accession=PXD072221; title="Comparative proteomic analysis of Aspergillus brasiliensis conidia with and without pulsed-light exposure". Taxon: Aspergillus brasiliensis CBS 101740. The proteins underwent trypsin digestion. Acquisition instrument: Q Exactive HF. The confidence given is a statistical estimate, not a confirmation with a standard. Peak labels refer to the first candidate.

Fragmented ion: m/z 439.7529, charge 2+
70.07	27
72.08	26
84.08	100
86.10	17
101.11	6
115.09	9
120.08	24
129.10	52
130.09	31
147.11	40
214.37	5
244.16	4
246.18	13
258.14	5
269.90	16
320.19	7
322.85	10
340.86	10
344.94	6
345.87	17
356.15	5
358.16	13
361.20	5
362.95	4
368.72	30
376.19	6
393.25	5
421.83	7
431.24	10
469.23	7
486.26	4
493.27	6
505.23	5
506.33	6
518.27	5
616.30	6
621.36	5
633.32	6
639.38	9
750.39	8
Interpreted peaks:
ion	m/z
imm. K-NH3	84.08
y1-H2O	129.10
y1	147.11
y1-NH3	130.09
imm. V	72.08
imm. F	120.08
imm. L/I	86.10
y2	246.18
int(EDL)	358.16
precursor-NH3++	431.24
y6	750.39
b4-NH3	469.23
int(DLF)	376.19
y4	506.33
b5	633.32
a1	101.11
b5-NH3	616.30
y5	621.36
b3-NH3	356.15
int(EDLF)	505.23
y3	393.25
b2	258.14
b4	486.26
Suggested sequence: KEDLFVK (0.99)
Monoisotopic mass: 877.4909 Da | Error: +0.4 ppm | Cleavages seen: 6 of 6 | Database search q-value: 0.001 | Species: Aspergillus brasiliensis | Residues whose order the peaks leave open: none